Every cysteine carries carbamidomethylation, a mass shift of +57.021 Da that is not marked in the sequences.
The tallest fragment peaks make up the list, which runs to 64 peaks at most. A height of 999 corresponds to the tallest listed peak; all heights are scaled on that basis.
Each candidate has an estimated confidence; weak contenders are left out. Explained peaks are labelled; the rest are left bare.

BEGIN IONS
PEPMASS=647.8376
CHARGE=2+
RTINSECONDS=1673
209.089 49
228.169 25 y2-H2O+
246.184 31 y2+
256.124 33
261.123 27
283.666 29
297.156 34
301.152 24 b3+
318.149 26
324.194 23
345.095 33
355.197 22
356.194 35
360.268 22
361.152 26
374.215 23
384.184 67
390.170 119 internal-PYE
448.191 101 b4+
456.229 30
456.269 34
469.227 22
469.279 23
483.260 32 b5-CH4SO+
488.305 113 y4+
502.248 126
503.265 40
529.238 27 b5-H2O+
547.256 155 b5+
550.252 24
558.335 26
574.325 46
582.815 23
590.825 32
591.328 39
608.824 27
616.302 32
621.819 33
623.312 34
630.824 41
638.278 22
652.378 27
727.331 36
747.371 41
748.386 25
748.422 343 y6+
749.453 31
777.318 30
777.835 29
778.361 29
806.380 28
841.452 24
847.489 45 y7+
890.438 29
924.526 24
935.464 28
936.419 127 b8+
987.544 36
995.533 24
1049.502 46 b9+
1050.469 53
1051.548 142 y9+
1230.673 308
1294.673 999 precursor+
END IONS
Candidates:
1) DKGM[+15.9949]VPYEIVK, confident
Modifications: oxidation on M4
Chemical formula: C58H95N13O18S
Theoretical neutral mass: 1293.6639 Da
Matched intensity: 55%
Cleavages seen: 7 of 10
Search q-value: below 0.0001
Protein match: Chaperone protein DnaK (dnaK, P20442)
Location: 85-95
Precursor neutral mass: 1293.661 Da
Stretches of unproven order: D1-K2, P6-Y7, V10-K11

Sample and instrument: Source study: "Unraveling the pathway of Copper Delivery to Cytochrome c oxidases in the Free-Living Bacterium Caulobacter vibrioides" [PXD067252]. Sample organism: Caulobacter vibrioides NA1000. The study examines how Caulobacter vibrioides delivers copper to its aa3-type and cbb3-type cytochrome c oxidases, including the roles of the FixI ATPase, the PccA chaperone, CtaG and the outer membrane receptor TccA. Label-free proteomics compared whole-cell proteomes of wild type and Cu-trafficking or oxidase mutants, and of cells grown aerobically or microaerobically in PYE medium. Washed cell pellets lysed by pressure disruption with 0.01% SDS; FASP with DTT/iodoacetamide and overnight trypsin digestion; nanoElute C18 25 cm nano-LC coupled to timsTOF Pro, DDA-PASEF, Mascot search. The enzyme used for digestion was trypsin. The experiment used timsTOF Pro as its mass spectrometer.